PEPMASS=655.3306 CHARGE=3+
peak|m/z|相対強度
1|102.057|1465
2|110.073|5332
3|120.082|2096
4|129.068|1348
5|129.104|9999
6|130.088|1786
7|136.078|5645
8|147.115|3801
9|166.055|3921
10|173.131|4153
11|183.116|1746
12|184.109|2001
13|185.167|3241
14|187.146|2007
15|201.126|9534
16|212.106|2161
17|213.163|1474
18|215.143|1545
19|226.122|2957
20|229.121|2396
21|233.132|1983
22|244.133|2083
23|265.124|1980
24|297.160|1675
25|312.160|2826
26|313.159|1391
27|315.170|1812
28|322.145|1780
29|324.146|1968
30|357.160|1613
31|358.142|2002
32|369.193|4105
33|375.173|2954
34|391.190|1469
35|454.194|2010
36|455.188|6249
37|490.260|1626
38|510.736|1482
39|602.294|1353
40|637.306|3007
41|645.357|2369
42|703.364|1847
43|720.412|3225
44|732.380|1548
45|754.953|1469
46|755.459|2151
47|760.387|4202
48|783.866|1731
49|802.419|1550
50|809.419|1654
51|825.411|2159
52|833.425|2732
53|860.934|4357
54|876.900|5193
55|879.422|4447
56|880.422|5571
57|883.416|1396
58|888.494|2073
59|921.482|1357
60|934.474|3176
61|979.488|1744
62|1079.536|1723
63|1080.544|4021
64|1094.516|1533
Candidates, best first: {"DKAEDAFEAVKDGVDNLK": "strong, 90%"}
PTMs: none | Elemental formula: C84H134N22O32 | Explained intensity: 25% | Backbone bonds with an ion: 7 of 17 | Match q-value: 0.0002 | Neutral mass: 1962.970 Da | Order taken from the database: D1-K2, E4-D5, A6-V10, G13-L17
Annotated peaks:
129.104 → y(1)-H2O
860.934 → y(16)++
760.387 → y(7)
147.115 → y(1)
226.122 → b(2)-H2O
645.357 → y(6)
825.411 → y(15)++
120.082 → imm(F)
244.133 → b(2)
888.494 → y(8)
703.364 → y(13)++
315.170 → b(3)
130.088 → y(1)-NH3
297.160 → b(3)-H2O
102.057 → imm(E)

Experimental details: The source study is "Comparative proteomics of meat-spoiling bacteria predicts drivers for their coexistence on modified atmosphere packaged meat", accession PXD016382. Experimental condition: material: bacterial cells; medium: meat simulation medium; time: exponential growth phase. Enzyme used for proteolysis: trypsin. Recorded with HCD fragmentation (instrument: Q Exactive HF-X).